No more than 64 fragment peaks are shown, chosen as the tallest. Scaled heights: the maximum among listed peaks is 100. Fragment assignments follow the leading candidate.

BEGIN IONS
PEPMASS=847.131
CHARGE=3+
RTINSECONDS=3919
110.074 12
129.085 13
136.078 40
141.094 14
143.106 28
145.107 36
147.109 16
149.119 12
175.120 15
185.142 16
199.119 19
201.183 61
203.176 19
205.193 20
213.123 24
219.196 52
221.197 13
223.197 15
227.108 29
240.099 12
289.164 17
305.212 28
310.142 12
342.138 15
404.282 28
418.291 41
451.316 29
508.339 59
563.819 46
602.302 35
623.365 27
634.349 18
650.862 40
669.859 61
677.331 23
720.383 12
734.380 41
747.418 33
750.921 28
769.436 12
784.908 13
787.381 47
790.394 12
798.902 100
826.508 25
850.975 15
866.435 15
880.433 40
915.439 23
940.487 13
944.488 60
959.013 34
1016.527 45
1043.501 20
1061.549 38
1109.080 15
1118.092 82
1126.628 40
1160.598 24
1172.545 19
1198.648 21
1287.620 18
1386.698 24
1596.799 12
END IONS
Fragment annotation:
451.316	y1+
508.339	y2+
623.365	y3+
940.487	y6+
1061.549	y17++
418.291	b1+
650.862	b9++
750.921	b11++
850.975	b13++
959.013	b15++
1016.527	b16++
720.383	y4-H2O+
305.212	tag ion
Likeliest peptide: (itraq8)-ISEIRPGQDVTVTTDN(deam)GK(itraq8)
Certainty: 0.90
Modified residues: an iTRAQ 8-plex tag on the N-terminus, deamidation on N16 and an iTRAQ 8-plex tag on K18
Formula: C94[13C]14H183N29[15N]2O38
Theoretical neutral mass: 2538.3751 Da
Bonds covered: 8 of 17
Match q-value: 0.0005
Precursor neutral mass: 2538.371 Da
Stretches of unproven order: S2-D9, V10-T11, T14-D15

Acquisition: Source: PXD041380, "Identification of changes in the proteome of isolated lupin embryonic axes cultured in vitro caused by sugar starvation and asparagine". The study covers Lupinus albus and Lupinus mutabilis. The sample: material: embryonic axes; time: 96 h in vitro culture; medium: Heller medium. The peptides come from proteins digested with trypsin. Spectra from Q Exactive.